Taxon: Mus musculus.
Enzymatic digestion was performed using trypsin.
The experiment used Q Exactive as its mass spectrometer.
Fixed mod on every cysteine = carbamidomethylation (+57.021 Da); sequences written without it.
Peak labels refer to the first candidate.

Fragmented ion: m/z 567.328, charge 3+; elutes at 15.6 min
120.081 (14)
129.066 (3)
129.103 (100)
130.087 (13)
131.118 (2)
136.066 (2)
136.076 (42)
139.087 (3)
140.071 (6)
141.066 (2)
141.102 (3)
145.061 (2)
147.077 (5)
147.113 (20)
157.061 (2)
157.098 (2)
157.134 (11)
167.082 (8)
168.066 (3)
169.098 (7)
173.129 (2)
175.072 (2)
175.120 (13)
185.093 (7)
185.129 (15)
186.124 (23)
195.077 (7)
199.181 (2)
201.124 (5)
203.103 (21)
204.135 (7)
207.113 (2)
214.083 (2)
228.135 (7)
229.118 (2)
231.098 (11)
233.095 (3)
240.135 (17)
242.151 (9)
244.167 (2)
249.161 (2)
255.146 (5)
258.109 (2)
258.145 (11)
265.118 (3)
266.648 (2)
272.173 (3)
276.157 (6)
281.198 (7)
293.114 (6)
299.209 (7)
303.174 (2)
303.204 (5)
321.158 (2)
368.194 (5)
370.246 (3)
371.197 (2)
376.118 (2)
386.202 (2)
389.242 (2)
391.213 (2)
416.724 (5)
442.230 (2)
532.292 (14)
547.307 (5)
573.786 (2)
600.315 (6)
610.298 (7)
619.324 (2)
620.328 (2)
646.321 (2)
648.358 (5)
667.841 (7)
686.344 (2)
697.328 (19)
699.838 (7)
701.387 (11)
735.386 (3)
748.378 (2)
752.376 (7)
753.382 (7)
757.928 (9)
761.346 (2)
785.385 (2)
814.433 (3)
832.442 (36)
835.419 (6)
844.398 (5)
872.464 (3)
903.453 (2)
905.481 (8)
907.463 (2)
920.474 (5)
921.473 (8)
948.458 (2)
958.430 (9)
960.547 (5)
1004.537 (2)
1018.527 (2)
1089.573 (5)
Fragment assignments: y1 +K at 147.113; y2 +E at 276.157; y3 +L at 389.242; y5 +GT at 547.307; y6 +T at 648.358; y7 +S at 735.386; y7++ at 368.194; y8 +P at 832.442; y8++ at 416.724; y9 +K at 960.547; y10 +E at 1089.573; y13++ +ALQ at 701.387; y14++ +L at 757.928; b2 +GK at 186.124; b3 +L at 299.209; b4 +A at 370.246; y1-H2O at 129.103; y1-NH3 at 130.087; y2-H2O at 258.145; y8-H2O at 814.433; y11-H2O++ at 600.315; b2-NH3 at 169.098; b3-H2O at 281.198; b3-H2O++ at 141.102; internal-QEK at 386.202; internal-ALQE at 442.230
Candidates: {"GKLALQEKPSTGTLEK": 0.99}
PTMs: none
Chemical formula: C74H130N20O25
Share of listed intensity explained: 42%
Protein match: Glypican-1 (Gpc1, Q9QZF2)
Stretches of unproven order: G1-K2, L5-Q6, G12-T13